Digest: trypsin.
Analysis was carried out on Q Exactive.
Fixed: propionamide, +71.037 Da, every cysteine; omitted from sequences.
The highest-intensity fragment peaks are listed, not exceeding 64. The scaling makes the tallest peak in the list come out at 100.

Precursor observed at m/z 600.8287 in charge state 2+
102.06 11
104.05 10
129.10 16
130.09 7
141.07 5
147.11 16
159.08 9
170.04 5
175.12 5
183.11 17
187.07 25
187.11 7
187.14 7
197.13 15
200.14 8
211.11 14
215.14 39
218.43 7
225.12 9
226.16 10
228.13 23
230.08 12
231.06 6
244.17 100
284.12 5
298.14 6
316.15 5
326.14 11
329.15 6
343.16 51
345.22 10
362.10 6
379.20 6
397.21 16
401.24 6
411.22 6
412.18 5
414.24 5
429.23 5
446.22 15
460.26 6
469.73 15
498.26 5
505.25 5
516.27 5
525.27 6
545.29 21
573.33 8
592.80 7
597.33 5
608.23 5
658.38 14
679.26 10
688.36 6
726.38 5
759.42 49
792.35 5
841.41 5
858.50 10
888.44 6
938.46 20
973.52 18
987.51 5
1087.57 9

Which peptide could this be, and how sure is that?
LNDVTIVSDPK
Conf.: 99%
Close rivals: none

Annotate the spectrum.
147.11 is y1 +K, 244.17 is y2 +P, 446.22 is y4 +SD, 545.29 is y5 +V, 658.38 is y6 +I, 759.42 is y7 +T, 858.50 is y8 +V, 973.52 is y9 +D, 1087.57 is y10 +N, 228.13 is b2 +LN, 343.16 is b3 +D, 129.10 is y1-H2O, 130.09 is y1-NH3, 226.16 is y2-H2O, 211.11 is b2-NH3, 326.14 is b3-NH3, 525.27 is b5-H2O, 200.14 is a2, 187.11 is internal VS, 187.14 is internal TI-CO, 197.13 is internal TI-H2O, 215.14 is internal TI, 230.08 is internal ND, 298.14 is internal DVT-H2O, 316.15 is internal DVT, 329.15 is internal NDV, 401.24 is internal TIVS, 429.23 is internal DVTI

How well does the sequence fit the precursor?
Expected m/z 600.8272; deviation +2.6 ppm.